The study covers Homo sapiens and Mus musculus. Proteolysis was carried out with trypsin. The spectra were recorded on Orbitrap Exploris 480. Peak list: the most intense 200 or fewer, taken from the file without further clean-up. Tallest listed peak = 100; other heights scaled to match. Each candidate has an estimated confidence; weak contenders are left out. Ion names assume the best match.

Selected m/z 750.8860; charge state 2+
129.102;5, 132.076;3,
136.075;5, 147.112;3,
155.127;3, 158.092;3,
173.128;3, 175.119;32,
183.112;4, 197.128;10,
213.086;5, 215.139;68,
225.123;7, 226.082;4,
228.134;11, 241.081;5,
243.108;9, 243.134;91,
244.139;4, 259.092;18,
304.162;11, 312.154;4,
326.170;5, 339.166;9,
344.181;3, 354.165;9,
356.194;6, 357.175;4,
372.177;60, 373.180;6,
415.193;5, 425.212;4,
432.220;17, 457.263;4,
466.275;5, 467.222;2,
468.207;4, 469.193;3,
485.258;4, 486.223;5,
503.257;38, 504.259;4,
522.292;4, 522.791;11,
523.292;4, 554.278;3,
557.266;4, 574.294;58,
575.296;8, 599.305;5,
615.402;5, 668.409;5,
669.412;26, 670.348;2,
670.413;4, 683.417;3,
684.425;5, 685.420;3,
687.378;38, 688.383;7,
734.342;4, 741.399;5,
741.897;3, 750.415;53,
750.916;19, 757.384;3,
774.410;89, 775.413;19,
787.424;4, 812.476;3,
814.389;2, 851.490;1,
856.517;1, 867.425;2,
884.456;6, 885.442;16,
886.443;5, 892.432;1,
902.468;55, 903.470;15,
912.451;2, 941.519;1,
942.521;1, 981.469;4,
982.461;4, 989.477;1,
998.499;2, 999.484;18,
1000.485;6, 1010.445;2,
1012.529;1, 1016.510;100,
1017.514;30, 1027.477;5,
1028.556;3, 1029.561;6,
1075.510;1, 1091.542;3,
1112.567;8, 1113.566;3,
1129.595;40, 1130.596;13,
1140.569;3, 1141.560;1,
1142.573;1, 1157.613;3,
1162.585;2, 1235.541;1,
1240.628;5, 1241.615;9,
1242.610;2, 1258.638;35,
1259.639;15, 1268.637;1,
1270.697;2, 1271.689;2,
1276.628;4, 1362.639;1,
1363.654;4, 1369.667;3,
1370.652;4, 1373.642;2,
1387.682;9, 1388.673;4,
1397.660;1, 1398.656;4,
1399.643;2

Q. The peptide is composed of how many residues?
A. Its length is 13 residues.

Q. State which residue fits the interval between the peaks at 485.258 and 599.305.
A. Delta = 114.047; match: asparagine (N) (residue mass 114.043).

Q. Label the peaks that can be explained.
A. 158.092 is y1-NH3 | 175.119 is y1 | 215.139 is a2 | 225.123 is b2-H2O | 228.134 is int LN | 241.081 is int EE-H2O | 243.108 is int NQ | 243.134 is b2 | 244.139 is b2 iso1 | 259.092 is int EE | 304.162 is y2 | 339.166 is int ELN-H2O | 344.181 is a3 | 354.165 is b3-H2O | 356.194 is int LNQ | 357.175 is int ELN | 372.177 is b3 | 373.180 is b3 iso1 | 415.193 is y3-NH3 | 432.220 is y3 | 457.263 is a4 | 485.258 is b4 | 503.257 is y4 | 504.259 is y4 iso1 | 557.266 is y5-NH3 | 574.294 is y5 | 575.296 is y5 iso1 | 599.305 is b5 | 670.348 is y6-NH3 | 687.378 is y6 | 688.383 is y6 iso1 | 757.384 is y7-NH3 | 774.410 is y7 | 775.413 is y7 iso1 | 814.389 is b7 | 884.456 is y8-H2O | 885.442 is y8-NH3 | 886.443 is y8-NH3 iso1 | 902.468 is y8 | 903.470 is y8 iso1 | 999.484 is y9-NH3 | 1000.485 is y9-NH3 iso1 | 1016.510 is y9 | 1017.514 is y9 iso1 | 1112.567 is y10-NH3 | 1113.566 is y10-NH3 iso1 | 1129.595 is y10 | 1130.596 is y10 iso1 | 1240.628 is y11-H2O | 1241.615 is y11-NH3 | 1242.610 is y11-NH3 iso1 | 1258.638 is y11 | 1259.639 is y11 iso1 | 1369.667 is y12-H2O | 1370.652 is y12-NH3 | 1387.682 is y12

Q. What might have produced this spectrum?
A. IEELNQSLAAQER (confidence 99%)

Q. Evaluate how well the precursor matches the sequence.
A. The calculated m/z equals 750.8863; accordingly, the error equals -0.4 ppm.

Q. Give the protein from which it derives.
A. Myomegalin (PDE4DIP, Q5VU43, Homo sapiens), residues 175 to 187.

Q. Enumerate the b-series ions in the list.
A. b2, b3, b4, b5 and b7.